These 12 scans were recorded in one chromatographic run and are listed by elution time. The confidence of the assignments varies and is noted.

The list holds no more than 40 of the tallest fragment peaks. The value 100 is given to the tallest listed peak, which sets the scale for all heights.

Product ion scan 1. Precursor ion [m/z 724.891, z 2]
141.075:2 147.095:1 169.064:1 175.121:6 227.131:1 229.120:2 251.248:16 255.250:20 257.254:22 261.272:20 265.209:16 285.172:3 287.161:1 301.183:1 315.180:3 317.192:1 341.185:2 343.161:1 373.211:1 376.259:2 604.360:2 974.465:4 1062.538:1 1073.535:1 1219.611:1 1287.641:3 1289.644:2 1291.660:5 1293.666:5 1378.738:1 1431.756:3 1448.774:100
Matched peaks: 175.121 [y(1)] | 317.192 [y(3)] | 974.465 [y(11)] | 1073.535 [y(12)] | 376.259 [b(1)] | 604.360 [b(3)] | 1448.774 [p]
Candidate: [TMTpro]-AVESGGQGAAAAR
How sure: 0.85
Matched intensity: 46%
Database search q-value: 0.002
From protein: Ubiquitin carboxyl-terminal hydrolase (Mindy2, A0A8C2LN59)
Neutral mass: 1447.767 Da

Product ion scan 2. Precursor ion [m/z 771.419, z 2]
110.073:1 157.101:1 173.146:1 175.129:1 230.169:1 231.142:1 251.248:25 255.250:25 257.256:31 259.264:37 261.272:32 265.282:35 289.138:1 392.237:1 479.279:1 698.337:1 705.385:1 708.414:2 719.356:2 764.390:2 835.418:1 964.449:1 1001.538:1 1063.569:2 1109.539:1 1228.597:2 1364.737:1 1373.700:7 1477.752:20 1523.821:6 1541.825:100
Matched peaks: 708.414 [y(3)] | 1063.569 [y(6)] | 479.279 [b(2)] | 705.385 [b(4)] | 1541.825 [p]
Candidate: [TMTpro]-SSPEEEQK[TMTpro]
How sure: 0.45
Neutral mass: 1540.823 Da

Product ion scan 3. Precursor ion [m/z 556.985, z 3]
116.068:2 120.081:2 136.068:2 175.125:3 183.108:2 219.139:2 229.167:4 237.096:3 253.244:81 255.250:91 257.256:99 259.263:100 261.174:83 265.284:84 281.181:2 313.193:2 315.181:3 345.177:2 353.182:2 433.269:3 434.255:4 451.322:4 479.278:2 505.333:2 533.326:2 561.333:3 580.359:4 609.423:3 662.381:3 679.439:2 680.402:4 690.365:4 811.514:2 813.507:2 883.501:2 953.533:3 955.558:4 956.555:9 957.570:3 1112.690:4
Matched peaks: 451.322 [y(1)] | 580.359 [y(2)] | 433.269 [b(1)] | 561.333 [b(2)] | 690.365 [b(3)] | 533.326 [a(2)] | 662.381 [a(3)]
Candidate: [TMTpro]-QQEVATQEK[TMTpro]
How sure: 0.45
Neutral mass: 1667.933 Da

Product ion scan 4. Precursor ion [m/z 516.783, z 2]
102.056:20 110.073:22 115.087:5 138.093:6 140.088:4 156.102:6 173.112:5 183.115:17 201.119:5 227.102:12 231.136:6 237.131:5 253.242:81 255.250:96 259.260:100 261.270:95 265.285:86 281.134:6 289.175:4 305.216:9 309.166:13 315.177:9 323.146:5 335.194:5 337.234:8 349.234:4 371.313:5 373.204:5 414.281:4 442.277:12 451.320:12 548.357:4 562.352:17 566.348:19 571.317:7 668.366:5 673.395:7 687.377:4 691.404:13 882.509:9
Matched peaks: no ion series assigned
Candidate: not identified
Neutral mass: 1031.551 Da

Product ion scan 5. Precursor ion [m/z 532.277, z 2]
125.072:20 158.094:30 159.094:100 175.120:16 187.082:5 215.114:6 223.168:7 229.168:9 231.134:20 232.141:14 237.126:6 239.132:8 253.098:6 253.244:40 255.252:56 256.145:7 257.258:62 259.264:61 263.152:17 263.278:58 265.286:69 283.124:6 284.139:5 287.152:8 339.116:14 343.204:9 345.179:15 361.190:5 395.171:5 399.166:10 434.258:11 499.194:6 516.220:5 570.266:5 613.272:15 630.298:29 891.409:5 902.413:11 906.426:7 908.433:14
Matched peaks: 175.120 [y(1)] | 232.141 [y(2)] | 361.190 [y(3)] | 158.094 [y(1)-NH3] | 215.114 [y(2)-NH3]
Candidate: [TMTpro]-SHSSEGR
How sure: 0.60
Neutral mass: 1062.539 Da

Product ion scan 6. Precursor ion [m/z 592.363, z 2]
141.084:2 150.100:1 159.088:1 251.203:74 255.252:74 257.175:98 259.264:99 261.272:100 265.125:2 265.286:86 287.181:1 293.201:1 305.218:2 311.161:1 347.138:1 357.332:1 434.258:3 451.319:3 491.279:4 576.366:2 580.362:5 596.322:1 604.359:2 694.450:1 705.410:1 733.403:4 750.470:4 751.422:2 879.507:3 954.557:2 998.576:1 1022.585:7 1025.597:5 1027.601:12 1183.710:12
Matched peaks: no ion series assigned
Candidate: unknown
Neutral mass: 1182.711 Da

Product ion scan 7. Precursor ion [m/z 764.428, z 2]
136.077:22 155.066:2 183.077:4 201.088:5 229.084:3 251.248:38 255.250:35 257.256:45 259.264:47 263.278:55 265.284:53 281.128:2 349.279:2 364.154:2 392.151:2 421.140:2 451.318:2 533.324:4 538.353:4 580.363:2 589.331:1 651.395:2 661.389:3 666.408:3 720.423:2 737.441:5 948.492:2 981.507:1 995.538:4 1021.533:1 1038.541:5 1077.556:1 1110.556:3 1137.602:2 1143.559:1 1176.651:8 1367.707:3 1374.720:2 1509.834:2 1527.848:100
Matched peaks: 451.318 [y(1)] | 580.363 [y(2)] | 651.395 [y(3)] | 995.538 [y(6)] | 533.324 [b(2)] | 661.389 [b(3)] | 948.492 [b(6)] | 1077.556 [b(7)] | 1527.848 [p]
Candidate: [TMTpro]-EVQDTAEK[TMTpro]
How sure: 0.55
Neutral mass: 1526.841 Da

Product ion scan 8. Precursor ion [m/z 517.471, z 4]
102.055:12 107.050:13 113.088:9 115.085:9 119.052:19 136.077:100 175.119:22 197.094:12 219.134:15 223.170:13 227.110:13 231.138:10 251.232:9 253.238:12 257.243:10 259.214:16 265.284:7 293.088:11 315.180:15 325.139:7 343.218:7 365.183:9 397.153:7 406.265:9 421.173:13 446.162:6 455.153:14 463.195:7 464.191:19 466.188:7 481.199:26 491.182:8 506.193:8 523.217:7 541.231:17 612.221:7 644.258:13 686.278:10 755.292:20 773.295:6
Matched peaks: no ion series assigned
Candidate: unidentified
Neutral mass: 2065.855 Da

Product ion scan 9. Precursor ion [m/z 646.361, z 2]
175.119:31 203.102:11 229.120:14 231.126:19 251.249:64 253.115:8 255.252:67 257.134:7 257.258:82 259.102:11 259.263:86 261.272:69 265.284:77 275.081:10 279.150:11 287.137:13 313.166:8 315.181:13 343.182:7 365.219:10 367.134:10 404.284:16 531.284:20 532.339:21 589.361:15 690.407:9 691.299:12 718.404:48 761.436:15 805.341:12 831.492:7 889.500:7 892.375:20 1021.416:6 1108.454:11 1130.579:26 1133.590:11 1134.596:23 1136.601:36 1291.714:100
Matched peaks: 175.119 [y(1)] | 531.284 [y(4)] | 761.436 [b(4)] | 889.500 [b(5)] | 287.137 [y(2)-NH3] | 1291.714 [p]
Candidate: [TMTpro]-EVLDQVER
How sure: 0.40
Neutral mass: 1290.707 Da
Another precursor seems to contribute: [TMTpro]-VQGELSESNC[Carbamidomethyl]GAMPR, 3+, precursor 646.98. Ions: 532.339 [b(2)] | 589.361 [b(3)] | 691.299 [y(6)] | 718.404 [b(4)] | 805.341 [y(7)] | 831.492 [b(5)] | 892.375 [y(8)] | 1021.416 [y(9)] | 1108.454 [y(10)] | 1134.596 [b(8)]

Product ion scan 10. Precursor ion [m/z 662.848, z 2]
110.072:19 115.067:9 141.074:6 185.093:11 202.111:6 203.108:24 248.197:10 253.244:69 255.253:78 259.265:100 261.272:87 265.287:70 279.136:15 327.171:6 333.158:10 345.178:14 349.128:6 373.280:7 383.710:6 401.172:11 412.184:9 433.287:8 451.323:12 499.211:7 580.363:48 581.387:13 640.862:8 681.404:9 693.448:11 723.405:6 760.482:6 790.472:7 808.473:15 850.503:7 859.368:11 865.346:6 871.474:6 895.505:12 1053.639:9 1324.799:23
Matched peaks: no ion series assigned
Candidate: no reliable match
Neutral mass: 1323.681 Da

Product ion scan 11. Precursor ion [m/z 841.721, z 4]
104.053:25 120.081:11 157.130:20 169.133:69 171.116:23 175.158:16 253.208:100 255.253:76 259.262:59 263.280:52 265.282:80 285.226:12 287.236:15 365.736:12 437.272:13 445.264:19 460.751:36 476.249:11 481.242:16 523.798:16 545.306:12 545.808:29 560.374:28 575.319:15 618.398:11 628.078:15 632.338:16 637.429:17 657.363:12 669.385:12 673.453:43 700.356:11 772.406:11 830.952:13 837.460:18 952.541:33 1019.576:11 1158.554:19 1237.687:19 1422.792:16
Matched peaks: 952.541 [y(6)] | 560.374 [b(3)] | 673.453 [b(4)] | 837.460 [p-NH3++++] | 104.053 [imm M]
Candidate: [TMTpro]-GVVISEEAATAAIQGAVAMAAPVAGLMEK[TMTpro]
How sure: 0.50
Neutral mass: 3362.855 Da

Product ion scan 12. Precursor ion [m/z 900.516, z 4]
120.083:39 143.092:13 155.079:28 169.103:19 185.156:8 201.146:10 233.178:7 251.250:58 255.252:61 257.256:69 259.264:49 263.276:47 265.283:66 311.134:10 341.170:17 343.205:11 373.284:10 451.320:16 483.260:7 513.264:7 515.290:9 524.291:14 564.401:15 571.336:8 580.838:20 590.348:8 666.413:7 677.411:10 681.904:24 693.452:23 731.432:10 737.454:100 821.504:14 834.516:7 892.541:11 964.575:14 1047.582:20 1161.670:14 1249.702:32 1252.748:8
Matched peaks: no ion series assigned
Candidate: no reliable match
Neutral mass: 3598.035 Da

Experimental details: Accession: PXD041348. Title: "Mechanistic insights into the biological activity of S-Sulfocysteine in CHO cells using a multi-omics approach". The specimen is from Cricetulus griseus. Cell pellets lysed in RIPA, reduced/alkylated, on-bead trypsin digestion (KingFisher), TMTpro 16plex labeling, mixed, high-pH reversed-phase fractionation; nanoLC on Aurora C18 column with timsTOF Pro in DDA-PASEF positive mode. Recorded for this sample: run type: fraction series; strain: CHO-K1 GS; material: cells; extract: tryptic peptides, high pH reversed-phase fraction; fraction: fraction 1. The proteins were cleaved with trypsin. Instrument: timsTOF Pro.